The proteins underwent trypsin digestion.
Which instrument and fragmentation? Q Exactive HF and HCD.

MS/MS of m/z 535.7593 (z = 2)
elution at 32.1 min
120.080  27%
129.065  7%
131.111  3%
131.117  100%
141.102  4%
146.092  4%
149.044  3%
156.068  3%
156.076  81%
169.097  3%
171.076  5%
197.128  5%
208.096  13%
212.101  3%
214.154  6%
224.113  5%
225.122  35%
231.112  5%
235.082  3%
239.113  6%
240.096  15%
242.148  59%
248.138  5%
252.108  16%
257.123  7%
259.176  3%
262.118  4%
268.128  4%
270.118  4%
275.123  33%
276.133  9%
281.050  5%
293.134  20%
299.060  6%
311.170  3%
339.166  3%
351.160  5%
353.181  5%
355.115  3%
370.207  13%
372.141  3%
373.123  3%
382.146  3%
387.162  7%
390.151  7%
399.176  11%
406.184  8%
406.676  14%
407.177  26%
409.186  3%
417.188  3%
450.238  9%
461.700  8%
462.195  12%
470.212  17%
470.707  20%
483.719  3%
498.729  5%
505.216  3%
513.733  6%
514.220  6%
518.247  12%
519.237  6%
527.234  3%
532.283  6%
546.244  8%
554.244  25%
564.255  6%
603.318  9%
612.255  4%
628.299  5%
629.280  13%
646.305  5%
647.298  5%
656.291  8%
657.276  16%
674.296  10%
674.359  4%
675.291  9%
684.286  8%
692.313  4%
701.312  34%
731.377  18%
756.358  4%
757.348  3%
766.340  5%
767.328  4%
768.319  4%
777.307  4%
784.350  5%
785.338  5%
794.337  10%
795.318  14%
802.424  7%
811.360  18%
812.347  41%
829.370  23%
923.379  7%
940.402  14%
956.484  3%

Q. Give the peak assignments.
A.
m/z 156.076: y1+
m/z 293.134: y2+
m/z 407.177: y3+
m/z 554.244: y4+
m/z 701.312: y5+
m/z 351.160: y5++
m/z 829.370: y6+
m/z 242.148: b2+
m/z 370.207: b3+
m/z 275.123: y2-H2O+
m/z 390.151: y3-NH3+
m/z 684.286: y5-NH3+
m/z 812.347: y6-NH3+
m/z 406.676: y6-NH3++
m/z 940.402: y7-NH3+
m/z 470.707: y7-NH3++
m/z 225.122: b2-NH3+
m/z 353.181: b3-NH3+
m/z 214.154: a2+
m/z 224.113: int(NH-CO)
m/z 248.138: int(QF-CO)
m/z 252.108: int(NH)
m/z 257.123: int(QQ)
m/z 262.118: int(FN)
m/z 276.133: int(QF)
m/z 399.176: int(FNH)
m/z 409.186: int(FFN)
m/z 546.244: int(FFNH)
m/z 120.080: imm. F

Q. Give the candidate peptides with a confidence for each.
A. LQQFFNHH (99%)

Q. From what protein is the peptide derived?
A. Myosin-2 (Myh2, G3UW82), residues 488 to 495; number of other genes with the same peptide: 7.

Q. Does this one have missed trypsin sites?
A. None were missed.